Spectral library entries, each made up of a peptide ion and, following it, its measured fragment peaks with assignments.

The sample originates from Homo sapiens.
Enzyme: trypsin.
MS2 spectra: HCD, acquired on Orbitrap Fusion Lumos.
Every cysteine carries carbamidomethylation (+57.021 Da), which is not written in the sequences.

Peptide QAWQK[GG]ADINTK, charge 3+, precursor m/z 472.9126
129.102	314	y1-H2O
130.086	76	y1-NH3
134.979	76	?
141.102	242	?
144.020	81	?
147.112	132	y1
155.081	189	?
159.091	468	immonium W
168.024	73	?
178.207	553	?
178.226	722	?
182.094	195	b2-H2O
183.077	91	b2-NH3
187.086	139	?
201.123	203	int. DI-CO
210.735	116	?
220.838	88	?
229.120	92	int. DI
248.160	290	y2
315.145	239	int. WQ
342.167	101	?
362.204	278	y3
369.156	257	b3-NH3
376.692	112	?
386.183	326	b3
423.732	128	?
424.236	160	?
448.243	112	?
452.245	180	y7++
475.288	545	y4
479.256	125	?
496.230	261	b4-H2O
497.219	207	b4-NH3
513.256	117	?
514.257	147	?
590.314	856	y5
643.328	133	?
661.352	999	y6
739.359	133	b5-NH3
755.915	137	?
903.503	194	?
1032.544	118	?
ID confidence: firm

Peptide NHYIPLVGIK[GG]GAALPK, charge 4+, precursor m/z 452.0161
147.112	173	y1
159.091	161	?
162.463	110	?
170.061	113	?
178.222	936	?
193.137	118	?
244.165	791	y2
252.108	279	b2
272.175	135	?
291.745	153	?
399.744	143	y7++
415.172	579	b3
416.170	154	?
417.231	166	?
490.771	178	?
528.258	999	b4
556.345	260	y6
559.654	136	?
608.378	186	?
738.393	280	b6
798.491	242	y7
1199.875	174	?
1772.207	151	?
ID confidence: firm